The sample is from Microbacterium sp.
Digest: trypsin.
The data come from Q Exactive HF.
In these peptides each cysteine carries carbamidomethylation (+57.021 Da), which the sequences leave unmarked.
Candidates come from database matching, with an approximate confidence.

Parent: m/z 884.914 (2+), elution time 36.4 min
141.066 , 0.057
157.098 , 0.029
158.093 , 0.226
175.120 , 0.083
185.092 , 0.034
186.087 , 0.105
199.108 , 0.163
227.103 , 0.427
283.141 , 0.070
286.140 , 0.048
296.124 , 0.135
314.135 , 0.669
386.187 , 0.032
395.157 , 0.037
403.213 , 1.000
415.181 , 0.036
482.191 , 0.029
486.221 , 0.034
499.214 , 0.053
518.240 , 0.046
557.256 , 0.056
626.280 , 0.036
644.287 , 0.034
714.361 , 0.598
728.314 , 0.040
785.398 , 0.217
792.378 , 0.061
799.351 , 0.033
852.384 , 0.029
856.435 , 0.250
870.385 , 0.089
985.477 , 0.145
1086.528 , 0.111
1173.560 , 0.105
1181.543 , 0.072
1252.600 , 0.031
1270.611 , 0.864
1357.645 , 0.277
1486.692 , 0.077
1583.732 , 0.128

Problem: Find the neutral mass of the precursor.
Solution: Evaluating 2 × (m/z − 1.00728) gives 1767.813 Da.

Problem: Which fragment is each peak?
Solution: y1 = 175.120 | y3 = 403.213 | y4 = 518.240 | y6 = 714.361 | y7 = 785.398 | y8 = 856.435 | y9 = 985.477 | y10 = 1086.528 | y11 = 1173.560 | y12 = 1270.611 | y13 = 1357.645 | y14 = 1486.692 | y15 = 1583.732 | y15(2+) = 792.378 | b2 = 186.087 | b3 = 283.141 | b5 = 499.214 | y3-NH3 = 386.187 | y12-H2O = 1252.600 | b4-NH3 = 395.157 | b5-NH3 = 482.191 | a2 = 158.093 | internal SP-CO = 157.098 | internal SP = 185.092 | internal PE-CO = 199.108 | internal PE = 227.103 | internal PST = 286.140 | internal PES-H2O = 296.124 | internal PES = 314.135 | internal PSTE = 415.181 | internal PSTEA = 486.221 | internal PSTEAA = 557.256

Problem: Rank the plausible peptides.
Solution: NAPESPSTEAAPVDPMR (0.99)

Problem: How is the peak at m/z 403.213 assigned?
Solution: The peak at m/z 403.213 is y3: the last 3 residues (PMR), charge 1+.

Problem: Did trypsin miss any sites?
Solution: None were missed.